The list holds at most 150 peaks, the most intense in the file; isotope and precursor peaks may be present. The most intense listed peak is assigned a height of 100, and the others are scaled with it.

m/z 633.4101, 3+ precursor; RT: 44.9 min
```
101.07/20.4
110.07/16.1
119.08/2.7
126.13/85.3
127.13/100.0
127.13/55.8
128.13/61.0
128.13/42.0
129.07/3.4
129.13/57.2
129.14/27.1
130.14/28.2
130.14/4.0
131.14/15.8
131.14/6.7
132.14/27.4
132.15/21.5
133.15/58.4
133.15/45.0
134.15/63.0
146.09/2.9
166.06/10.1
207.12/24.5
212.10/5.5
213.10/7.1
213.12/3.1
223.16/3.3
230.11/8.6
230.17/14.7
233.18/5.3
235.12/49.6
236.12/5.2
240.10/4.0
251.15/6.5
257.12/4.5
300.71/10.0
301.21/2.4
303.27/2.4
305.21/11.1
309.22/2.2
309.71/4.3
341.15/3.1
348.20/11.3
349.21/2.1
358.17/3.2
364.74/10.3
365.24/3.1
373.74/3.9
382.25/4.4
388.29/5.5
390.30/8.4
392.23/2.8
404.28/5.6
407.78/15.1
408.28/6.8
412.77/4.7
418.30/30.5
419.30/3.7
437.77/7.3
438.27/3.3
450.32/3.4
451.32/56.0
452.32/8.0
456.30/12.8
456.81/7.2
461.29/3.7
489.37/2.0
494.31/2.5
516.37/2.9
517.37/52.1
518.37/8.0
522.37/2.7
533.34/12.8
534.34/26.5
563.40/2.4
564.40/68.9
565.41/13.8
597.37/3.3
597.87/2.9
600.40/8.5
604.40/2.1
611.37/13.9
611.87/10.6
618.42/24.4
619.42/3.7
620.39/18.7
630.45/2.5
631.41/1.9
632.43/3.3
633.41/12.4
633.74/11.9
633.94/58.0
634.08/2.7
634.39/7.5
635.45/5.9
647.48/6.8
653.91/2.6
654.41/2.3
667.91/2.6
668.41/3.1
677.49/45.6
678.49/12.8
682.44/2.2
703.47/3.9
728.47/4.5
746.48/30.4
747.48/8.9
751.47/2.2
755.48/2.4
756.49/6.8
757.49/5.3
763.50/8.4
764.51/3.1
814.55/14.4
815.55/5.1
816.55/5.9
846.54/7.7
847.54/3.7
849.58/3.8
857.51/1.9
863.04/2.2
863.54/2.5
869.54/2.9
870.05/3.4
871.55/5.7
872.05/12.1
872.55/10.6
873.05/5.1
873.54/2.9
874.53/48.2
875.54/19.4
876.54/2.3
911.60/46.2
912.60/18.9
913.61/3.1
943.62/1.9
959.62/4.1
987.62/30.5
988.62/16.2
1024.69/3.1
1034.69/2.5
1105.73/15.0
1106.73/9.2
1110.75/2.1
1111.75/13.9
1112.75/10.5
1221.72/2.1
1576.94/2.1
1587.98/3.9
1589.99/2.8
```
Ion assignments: 451.32 [y(1)] | 564.40 [y(2)] | 677.49 [y(3)] | 814.55 [y(4)] | 407.78 [y(4)^2] | 911.60 [y(5)] | 456.30 [y(5)^2] | 1024.69 [y(6)] | 461.29 [y(9)^3] | 494.31 [y(10)^3] | 418.30 [b(1)] | 517.37 [b(2)] | 618.42 [b(3)] | 746.48 [b(4)] | 874.53 [b(5)] | 987.62 [b(6)] | 1221.72 [b(8)] | 611.37 [b(8)^2] | 667.91 [b(9)^2] | 600.40 [b(3)-H2O] | 728.47 [b(4)-H2O] | 857.51 [b(5)-NH3] | 390.30 [a(1)] | 489.37 [a(2)] | 846.54 [a(5)] | 959.62 [a(6)] | 633.41 [precursor^3] | 207.12 [int(PH-CO)] | 212.10 [int(TQ-H2O)] | 223.16 [int(HL-CO)] | 230.11 [int(TQ)] | 235.12 [int(PH)] | 251.15 [int(HL)] | 257.12 [int(QQ)] | 348.20 [int(LPH)] | 358.17 [int(TQQ)] | 101.07 [imm Q] | 110.07 [imm H] | 305.21 [intact tag] | 126.13 [reporter] | 127.13 [reporter] | 127.13 [reporter] | 128.13 [reporter] | 128.13 [reporter] | 129.13 [reporter] | 129.14 [reporter] | 130.14 [reporter] | 130.14 [reporter] | 131.14 [reporter] | 131.14 [reporter] | 132.14 [reporter] | 132.15 [reporter] | 133.15 [reporter] | 133.15 [reporter] | 134.15 [reporter] | 236.12 [int(PH) isotope] | 349.21 [int(LPH) isotope] | 408.28 [y(4)^2 isotope] | 419.30 [b(1) isotope] | 452.32 [y(1) isotope] | 456.81 [y(5)^2 isotope] | 518.37 [b(2) isotope] | 565.41 [y(2) isotope] | 611.87 [b(8)^2 isotope] | 619.42 [b(3) isotope] | 633.74 [precursor^3 isotope] | 634.08 [precursor^3 2nd isotope] | 668.41 [b(9)^2 isotope] | 678.49 [y(3) isotope] | 747.48 [b(4) isotope] | 815.55 [y(4) isotope] | 847.54 [a(5) isotope] | 875.54 [b(5) isotope] | 876.54 [b(5) 2nd isotope] | 912.60 [y(5) isotope] | 913.61 [y(5) 2nd isotope] | 988.62 [b(6) isotope]
Peptide: (+304.21)-LVTQQLPHLLK(+304.21) (confidence 0.99)
Precursor error: +3.9 ppm
Source protein: Protein S100-A13 (S100A13, Q99584)
Taxon: Homo sapiens
Peptide ends: one end was not made by the enzyme
Order not shown by the fragments: none

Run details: Sample organism: Homo sapiens. The digest was prepared with trypsin. The measurements used Q Exactive HF as the mass spectrometer and HCD for fragmentation.